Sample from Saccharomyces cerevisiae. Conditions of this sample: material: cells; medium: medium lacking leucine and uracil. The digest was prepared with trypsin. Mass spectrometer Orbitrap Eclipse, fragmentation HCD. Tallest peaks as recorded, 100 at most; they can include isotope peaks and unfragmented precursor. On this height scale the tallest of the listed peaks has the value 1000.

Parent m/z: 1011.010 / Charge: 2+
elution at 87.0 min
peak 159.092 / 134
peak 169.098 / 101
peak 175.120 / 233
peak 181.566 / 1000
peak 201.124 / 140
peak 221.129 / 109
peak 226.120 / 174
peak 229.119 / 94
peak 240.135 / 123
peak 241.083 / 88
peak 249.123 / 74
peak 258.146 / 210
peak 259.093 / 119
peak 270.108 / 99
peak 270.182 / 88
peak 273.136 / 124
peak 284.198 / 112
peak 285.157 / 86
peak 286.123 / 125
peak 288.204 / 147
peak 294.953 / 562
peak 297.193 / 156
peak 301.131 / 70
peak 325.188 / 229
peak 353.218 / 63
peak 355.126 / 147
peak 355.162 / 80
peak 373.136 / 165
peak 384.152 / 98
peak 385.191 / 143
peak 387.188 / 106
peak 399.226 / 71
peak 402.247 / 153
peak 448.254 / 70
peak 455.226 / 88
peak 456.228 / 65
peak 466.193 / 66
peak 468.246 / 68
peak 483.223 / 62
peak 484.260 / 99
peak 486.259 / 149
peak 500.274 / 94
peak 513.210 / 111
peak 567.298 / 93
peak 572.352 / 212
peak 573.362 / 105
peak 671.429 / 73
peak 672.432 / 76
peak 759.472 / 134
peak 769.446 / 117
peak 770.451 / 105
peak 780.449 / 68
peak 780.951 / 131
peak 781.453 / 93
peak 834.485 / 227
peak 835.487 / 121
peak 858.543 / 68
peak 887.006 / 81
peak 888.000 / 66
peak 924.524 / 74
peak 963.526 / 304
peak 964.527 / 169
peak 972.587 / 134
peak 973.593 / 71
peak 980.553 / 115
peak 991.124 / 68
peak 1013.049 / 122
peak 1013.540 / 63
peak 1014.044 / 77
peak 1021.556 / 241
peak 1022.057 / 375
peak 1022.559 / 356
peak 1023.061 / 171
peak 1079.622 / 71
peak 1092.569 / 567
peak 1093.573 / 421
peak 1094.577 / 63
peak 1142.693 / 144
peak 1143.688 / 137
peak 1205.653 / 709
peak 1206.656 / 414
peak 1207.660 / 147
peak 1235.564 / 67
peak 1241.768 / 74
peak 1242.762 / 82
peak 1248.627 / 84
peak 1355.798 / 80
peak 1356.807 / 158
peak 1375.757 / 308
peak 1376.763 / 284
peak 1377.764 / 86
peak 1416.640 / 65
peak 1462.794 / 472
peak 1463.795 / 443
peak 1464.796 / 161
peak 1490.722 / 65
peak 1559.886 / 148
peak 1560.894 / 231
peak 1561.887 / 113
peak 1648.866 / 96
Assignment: EENWSK[Acetyl]LEEYVK[Acetyl]NLR
Chance of being right: 90%
Molecular formula: C90H137N23O30; Share of listed intensity explained: 41%; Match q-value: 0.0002; From protein: Serine/threonine-protein phosphatase 2A 56 kDa regulatory subunit delta isoform (RTS1, P38903); Protein positions: 702-716; Order taken from the database: none
What each peak is: {"159.092": "imm. W", "175.120": "y1", "241.083": "b2-H2O", "259.093": "b2", "288.204": "y2", "355.126": "b3-H2O", "373.136": "b3", "402.247": "y3", "500.274": "SK[Acetyl]LE internal", "572.352": "y4", "671.429": "y5", "834.485": "y6", "835.487": "y6 iso1", "963.526": "y7", "964.527": "y7 iso1", "1092.569": "y8", "1093.573": "y8 iso1", "1094.577": "y8 iso2", "1205.653": "y9", "1206.656": "y9 iso1", "1207.660": "y9 iso2", "1375.757": "y10", "1376.763": "y10 iso1", "1377.764": "y10 iso2", "1462.794": "y11", "1463.795": "y11 iso1", "1464.796": "y11 iso2", "1648.866": "y12"}